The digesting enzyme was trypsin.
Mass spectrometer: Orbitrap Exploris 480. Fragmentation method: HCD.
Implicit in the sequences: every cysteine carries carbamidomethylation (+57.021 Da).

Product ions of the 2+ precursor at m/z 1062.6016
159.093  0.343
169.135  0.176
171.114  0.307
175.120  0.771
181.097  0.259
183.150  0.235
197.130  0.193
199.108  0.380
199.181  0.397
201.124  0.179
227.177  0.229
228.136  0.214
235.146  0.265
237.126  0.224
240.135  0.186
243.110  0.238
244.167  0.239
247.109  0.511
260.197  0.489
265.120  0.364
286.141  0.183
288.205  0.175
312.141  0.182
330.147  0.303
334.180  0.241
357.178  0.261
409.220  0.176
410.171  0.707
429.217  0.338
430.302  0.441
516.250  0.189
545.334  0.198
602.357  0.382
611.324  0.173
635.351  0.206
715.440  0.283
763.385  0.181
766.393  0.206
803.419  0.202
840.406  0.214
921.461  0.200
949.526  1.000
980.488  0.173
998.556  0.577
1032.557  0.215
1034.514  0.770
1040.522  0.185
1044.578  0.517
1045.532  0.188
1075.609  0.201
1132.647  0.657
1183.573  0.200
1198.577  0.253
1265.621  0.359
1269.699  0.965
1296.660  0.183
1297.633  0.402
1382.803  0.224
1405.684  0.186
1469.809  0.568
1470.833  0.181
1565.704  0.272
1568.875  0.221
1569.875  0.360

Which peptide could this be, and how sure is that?
LLPTMVSIHGGGFVLGN[+0.9840]GIIK (near certain)

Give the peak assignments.
mz,ion
260.20,y2
430.30,y4
545.33,y5
602.36,y6
715.44,y7
1075.61,y11
1132.65,y12
1269.70,y13
635.35,y13(2+)
1382.80,y14
1469.81,y15
1568.88,y16
949.53,y19(2+)
227.18,b2
199.18,a2
286.14,internal LGN[+0.9840]
429.22,internal PTMV
516.25,internal PTMVS
1569.88,y16 iso1

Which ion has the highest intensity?
m/z 949.526 represents y19(2+), namely the last 19 residues (PTMVSIHGGGFVLGNGIIK), charge 2+.

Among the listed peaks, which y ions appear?
y2, y4, y5, y6, y7, y11, y12, y13, y14, y15, y16 and y19.

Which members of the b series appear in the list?
b2.